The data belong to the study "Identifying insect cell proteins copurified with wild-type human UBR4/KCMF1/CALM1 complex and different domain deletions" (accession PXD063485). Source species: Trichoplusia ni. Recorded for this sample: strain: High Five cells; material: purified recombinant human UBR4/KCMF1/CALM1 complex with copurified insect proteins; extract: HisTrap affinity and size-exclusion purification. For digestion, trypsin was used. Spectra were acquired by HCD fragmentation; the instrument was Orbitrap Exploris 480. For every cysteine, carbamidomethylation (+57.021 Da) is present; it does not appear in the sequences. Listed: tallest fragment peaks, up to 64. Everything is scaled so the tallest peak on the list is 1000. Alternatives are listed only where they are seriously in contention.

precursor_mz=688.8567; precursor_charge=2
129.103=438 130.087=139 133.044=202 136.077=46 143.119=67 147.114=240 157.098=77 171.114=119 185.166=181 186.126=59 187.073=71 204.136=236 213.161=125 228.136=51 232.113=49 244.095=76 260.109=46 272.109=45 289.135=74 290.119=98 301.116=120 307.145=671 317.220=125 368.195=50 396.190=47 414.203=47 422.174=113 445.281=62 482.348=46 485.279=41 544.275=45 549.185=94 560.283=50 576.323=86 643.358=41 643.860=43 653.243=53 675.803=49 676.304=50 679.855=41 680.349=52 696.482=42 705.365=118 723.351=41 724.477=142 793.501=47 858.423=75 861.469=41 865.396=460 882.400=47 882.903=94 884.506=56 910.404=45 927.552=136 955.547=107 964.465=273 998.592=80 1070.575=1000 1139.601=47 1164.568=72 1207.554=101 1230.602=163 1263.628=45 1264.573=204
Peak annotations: 129.10 y_1-H2O; 130.09 y_1-NH3; 133.04 imm(C(cam)); 147.11 y_1; 185.17 a_2; 187.07 internal-AD; 213.16 b_2; 289.14 y_2-H2O; 290.12 y_2-NH3; 307.15 y_2; 422.17 y_3; 482.35 b_4; 653.24 y_5; 679.86 prec-H2O++; 680.35 prec-NH3++; 696.48 a_6; 724.48 b_6; 884.51 b_7; 927.55 a_8; 955.55 b_8; 1070.58 b_9; 1164.57 y_9; 1230.60 b_10; 1263.63 y_10
Candidate: IVLRLECADCK, probability 0.99
Modifications: only the fixed ones
Molecular formula: C57H101N17O18S2
Calculated monoisotopic mass: 1375.6952 Da
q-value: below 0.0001
Organism: Trichoplusia ni